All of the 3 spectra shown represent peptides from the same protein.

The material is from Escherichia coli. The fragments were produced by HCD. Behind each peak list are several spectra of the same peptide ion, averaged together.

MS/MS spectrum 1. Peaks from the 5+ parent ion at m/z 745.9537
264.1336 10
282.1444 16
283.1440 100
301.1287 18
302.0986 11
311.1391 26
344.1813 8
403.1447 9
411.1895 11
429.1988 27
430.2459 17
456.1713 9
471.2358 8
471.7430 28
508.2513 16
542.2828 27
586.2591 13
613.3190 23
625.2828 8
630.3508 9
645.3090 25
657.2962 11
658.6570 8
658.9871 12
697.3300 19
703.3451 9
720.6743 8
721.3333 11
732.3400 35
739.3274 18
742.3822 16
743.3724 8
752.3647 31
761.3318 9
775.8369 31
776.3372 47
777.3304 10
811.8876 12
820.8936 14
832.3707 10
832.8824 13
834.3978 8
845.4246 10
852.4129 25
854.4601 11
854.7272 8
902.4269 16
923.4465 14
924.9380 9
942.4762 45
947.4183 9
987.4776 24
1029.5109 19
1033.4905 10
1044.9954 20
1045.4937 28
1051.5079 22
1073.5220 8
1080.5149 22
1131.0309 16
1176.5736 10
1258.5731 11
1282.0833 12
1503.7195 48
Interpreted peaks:
  508.25 y(4)
  645.31 y(5) +H
  732.34 y(6) +S
  845.42 y(7) +L
  942.48 y(8) +P
  471.74 y(8) 2+
  1029.51 y(9) +S
  1176.57 y(10) +F
  1503.72 y(13) +PTE
  752.36 y(13) 2+
  820.89 y(14) 2+ +H
  902.43 y(15) 2+ +Y
  987.48 y(17) 2+ +GI
  658.66 y(17) 3+
  1045.00 y(18) 2+ +D
  1080.51 y(19) 2+ +A
  720.67 y(19) 3+
  1131.03 y(20) 2+ +T
  854.73 y(23) 3+ +GDE
  311.14 b(2) +YF
  739.33 b(6)
  852.41 b(7) +L
  923.45 b(8) +A
  1051.51 b(9) +Q
  811.89 y(14)-H2O 2+
  834.40 b(7)-H2O
  1033.49 b(9)-H2O
  283.14 a(2)
  301.13 int. YH
  302.10 int. GDE
  344.18 int. TEL
  403.14 int. GDET
  429.20 int. PTTE
  471.24 int. GIYH
  542.28 int. PTTEL
  613.32 int. PTTELA
  697.33 int. PLSHFD
  658.99 y(17) 3+ 13C
  1045.49 y(18) 2+ 13C
Best candidate: YFPTTELAQIGDETADGIYHPTEFSPLSHFDAR, probability 0.99

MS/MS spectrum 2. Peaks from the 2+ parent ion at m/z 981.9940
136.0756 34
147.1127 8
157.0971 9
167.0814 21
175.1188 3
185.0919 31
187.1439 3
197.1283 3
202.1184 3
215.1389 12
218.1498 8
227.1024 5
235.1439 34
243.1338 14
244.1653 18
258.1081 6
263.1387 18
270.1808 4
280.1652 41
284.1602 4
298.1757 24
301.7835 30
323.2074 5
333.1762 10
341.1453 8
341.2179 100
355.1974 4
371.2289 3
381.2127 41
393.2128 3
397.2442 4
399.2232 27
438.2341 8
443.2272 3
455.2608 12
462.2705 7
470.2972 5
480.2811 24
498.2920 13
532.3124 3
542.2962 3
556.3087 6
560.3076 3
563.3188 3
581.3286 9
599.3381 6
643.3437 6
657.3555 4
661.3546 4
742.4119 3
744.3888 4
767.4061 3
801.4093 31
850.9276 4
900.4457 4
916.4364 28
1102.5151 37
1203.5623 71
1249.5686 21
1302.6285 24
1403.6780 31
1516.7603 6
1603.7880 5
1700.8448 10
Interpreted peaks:
  147.11 y(1) +K
  244.17 y(2) +P
  341.22 y(3) +P
  455.26 y(4) +N
  556.31 y(5) +T
  657.36 y(6) +T
  744.39 y(7) +S
  801.41 y(8) +G
  916.44 y(9) +D
  1102.52 y(10) +W
  1203.56 y(11) +T
  1302.63 y(12) +V
  1403.68 y(13) +T
  1516.76 y(14) +L
  1603.79 y(15) +S
  1700.84 y(16) +P
  850.93 y(16) 2+
  263.14 b(2) +VY
  560.31 b(5) +PSL
  661.35 b(6) +T
  323.21 y(3)-H2O
  438.23 y(4)-NH3
  542.30 b(5)-H2O
  643.34 b(6)-H2O
  742.41 b(7)-H2O
  235.14 a(2)
  532.31 a(5)
  157.10 int. PS-CO
  167.08 int. PS-H2O
  185.09 int. PS
  187.14 int. LT-CO
  197.13 int. LT-H2O
  215.14 int. LT
  280.17 int. PSL-H2O
  298.18 int. PSL
  399.22 int. PSLT
  498.29 int. PSLTV
  599.34 int. PSLTVT
  136.08 imm. Y
Best candidate: VYPSLTVTWDGSTTNPPK, probability 0.99

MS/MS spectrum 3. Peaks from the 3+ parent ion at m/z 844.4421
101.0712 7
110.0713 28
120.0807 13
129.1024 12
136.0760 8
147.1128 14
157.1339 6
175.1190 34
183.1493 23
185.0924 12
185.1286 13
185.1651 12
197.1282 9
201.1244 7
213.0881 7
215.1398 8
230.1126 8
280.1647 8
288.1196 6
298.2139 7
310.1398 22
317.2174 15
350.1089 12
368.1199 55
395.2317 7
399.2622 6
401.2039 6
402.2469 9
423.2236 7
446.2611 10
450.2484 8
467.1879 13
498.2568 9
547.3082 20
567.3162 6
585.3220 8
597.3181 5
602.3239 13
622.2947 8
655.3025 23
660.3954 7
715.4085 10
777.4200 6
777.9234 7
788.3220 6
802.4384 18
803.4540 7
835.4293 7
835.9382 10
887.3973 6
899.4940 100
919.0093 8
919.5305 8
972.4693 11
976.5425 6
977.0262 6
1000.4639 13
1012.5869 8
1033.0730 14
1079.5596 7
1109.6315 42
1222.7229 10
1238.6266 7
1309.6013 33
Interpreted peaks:
  175.12 y(1) +R
  402.25 y(3) +VQ
  602.32 y(5) +AE
  715.41 y(6) +I
  802.44 y(7) +S
  899.49 y(8) +P
  450.25 y(8) 2+
  1012.59 y(9) +I
  1109.63 y(10) +P
  1222.72 y(11) +I
  777.42 y(14) 2+ +PPD(+21.98)
  919.01 y(17) 2+ +AVL
  976.54 y(18) 2+ +D
  1033.07 y(19) 2+ +L
  368.12 b(3) +DDH
  467.19 b(4) +V
  1309.60 b(12)
  655.30 b(12) 2+
  350.11 b(3)-H2O
  157.13 int. IA-CO
  185.09 int. PS
  185.13 int. IA
  201.12 int. SI
  395.23 int. PIPS
  401.20 int. SIAE
  498.26 int. PSIAE
  597.32 int. PSIAEV
  101.07 imm. Q
  110.07 imm. H
  777.92 y(14) 2+ 13C
  803.45 y(7) 13C
Best candidate: DDHVLDAVLPPDIPIPSIAEVQR with a sodium ion in place of a proton (+21.982 Da); the site is not settled, probability 0.99

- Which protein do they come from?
  AMP nucleosidase (amn, P0AE12).

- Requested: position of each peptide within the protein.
  VYPSLTVTWDGSTTNPPK (53-70), YFPTTELAQIGDETADGIYHPTEFSPLSHFDAR (145-177), DDHVLDAVLPPDIPIPSIAEVQR (327-349).

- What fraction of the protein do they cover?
  The peptides cover 74 of the 484 residues, i.e. 15%.